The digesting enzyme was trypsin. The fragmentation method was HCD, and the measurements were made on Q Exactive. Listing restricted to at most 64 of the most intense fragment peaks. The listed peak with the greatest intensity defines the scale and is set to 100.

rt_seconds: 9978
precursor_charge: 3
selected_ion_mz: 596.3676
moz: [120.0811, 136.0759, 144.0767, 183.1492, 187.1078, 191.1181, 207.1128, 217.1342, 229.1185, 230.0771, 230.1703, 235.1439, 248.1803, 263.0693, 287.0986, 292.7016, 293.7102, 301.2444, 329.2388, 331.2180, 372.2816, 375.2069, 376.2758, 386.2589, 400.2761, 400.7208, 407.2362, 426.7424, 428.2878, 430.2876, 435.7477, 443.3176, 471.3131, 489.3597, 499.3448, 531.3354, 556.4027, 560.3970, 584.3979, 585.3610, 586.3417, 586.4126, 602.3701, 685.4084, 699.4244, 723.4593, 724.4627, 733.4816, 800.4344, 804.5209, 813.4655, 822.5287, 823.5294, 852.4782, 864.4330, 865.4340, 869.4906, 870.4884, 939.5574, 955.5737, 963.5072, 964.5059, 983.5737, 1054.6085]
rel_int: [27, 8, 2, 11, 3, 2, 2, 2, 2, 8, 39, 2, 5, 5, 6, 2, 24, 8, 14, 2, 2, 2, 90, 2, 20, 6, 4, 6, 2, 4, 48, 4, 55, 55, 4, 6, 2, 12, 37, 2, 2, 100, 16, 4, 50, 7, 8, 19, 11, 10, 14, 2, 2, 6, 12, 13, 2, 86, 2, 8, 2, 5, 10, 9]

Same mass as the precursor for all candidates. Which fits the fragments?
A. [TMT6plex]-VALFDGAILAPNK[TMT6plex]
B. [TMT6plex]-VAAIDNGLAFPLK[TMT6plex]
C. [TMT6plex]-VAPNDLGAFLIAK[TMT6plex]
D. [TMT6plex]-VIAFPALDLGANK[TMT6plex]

Answer B: [TMT6plex]-VAAIDNGLAFPLK[TMT6plex]. Number of matched b and y ions: 3 for A, 15 for B, 4 for C and 2 for D.

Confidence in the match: 99%
Interpreted peaks:
- 376.2758: y1 +K[TMT6plex]
- 489.3597: y2 +L
- 586.4126: y3 +P
- 293.7102: y3^2+
- 733.4816: y4 +F
- 804.5209: y5 +A
- 329.2388: b1 +[TMT6plex]-V
- 400.2761: b2 +A
- 471.3131: b3 +A
- 584.3979: b4 +I
- 699.4244: b5 +D
- 813.4655: b6 +N
- 870.4884: b7 +G
- 983.5737: b8 +L
- 1054.6085: b9 +A
- 685.4084: y11-18^2+
- 852.4782: b7-18
- 301.2444: a1
- 372.2816: a2
- 443.3176: a3
- 556.4027: a4
- 955.5737: a8
- 229.1185: internal ID
- 230.0771: internal DN
- 287.0986: internal DNG
- 120.0811: Imm-F
- 230.1703: intact tag
Probable second peptide in the scan: [TMT6plex]-TVTAM[Oxidation]DVVYALK[TMT6plex] (3+), giving b2 430.2876, b3 531.3354, y3 560.3970, b4 602.3701, y4 723.4593, y5 822.5287, b6 864.4330, b7 963.5072